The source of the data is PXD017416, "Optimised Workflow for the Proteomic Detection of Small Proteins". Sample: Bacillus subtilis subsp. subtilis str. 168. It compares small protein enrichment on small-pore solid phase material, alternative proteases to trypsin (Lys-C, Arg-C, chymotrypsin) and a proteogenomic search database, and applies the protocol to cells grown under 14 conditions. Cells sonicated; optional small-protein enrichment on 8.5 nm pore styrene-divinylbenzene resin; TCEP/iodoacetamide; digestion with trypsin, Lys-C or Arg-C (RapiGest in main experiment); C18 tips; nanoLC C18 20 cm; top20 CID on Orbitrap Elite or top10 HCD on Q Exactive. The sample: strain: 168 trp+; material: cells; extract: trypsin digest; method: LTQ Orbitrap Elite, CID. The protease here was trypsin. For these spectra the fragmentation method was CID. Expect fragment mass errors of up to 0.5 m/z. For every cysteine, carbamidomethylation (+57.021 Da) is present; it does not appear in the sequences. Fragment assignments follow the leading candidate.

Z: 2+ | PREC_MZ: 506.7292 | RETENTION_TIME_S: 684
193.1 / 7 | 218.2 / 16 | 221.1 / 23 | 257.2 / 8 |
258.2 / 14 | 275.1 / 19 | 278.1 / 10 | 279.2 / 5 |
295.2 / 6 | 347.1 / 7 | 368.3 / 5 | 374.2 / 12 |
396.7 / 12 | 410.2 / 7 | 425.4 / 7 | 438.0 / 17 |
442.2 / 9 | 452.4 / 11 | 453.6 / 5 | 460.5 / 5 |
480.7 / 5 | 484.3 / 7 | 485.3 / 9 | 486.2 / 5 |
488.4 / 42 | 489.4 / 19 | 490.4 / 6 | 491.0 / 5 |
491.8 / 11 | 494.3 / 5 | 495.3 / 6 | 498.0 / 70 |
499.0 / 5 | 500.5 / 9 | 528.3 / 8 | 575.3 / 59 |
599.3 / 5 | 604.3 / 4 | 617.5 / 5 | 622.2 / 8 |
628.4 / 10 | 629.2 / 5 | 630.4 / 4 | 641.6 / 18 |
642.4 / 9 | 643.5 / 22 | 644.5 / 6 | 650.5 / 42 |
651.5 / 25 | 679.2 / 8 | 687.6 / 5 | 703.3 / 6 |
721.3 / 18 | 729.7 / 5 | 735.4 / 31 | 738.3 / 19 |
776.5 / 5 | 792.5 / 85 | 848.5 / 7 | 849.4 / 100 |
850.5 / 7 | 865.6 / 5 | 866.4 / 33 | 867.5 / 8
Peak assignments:
* 275.1 = y_2
* 374.2 = y_3
* 488.4 = y_4
* 575.3 = y_5
* 735.4 = y_6
* 368.3 = y_6^2
* 792.5 = y_7
* 396.7 = y_7^2
* 849.4 = y_8
* 425.4 = y_8^2
* 221.1 = b_2
* 278.1 = b_3
* 438.0 = b_4
* 738.3 = b_7
* 866.4 = b_8
* 257.2 = y_2-H2O
* 258.2 = y_2-NH3
* 622.2 = b_6-NH3
* 721.3 = b_7-NH3
* 193.1 = a_2
* 410.2 = a_4
* 498.0 = prec-H2O^2
* 489.4 = y_4 M+1
* 850.5 = y_8 M+1
* 867.5 = b_8 M+1
Best match: YGGCSNVQK, probability 0.99
Calculated mass: 1011.4444 Da | Mass error: -0.5 ppm | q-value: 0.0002 | Source protein: Pyruvate dehydrogenase inhibitor (pdhI, Q45063) | Residues: 31-39 | Species: Bacillus subtilis | Observed mass: 1011.444 Da | Residues the ladder does not order: none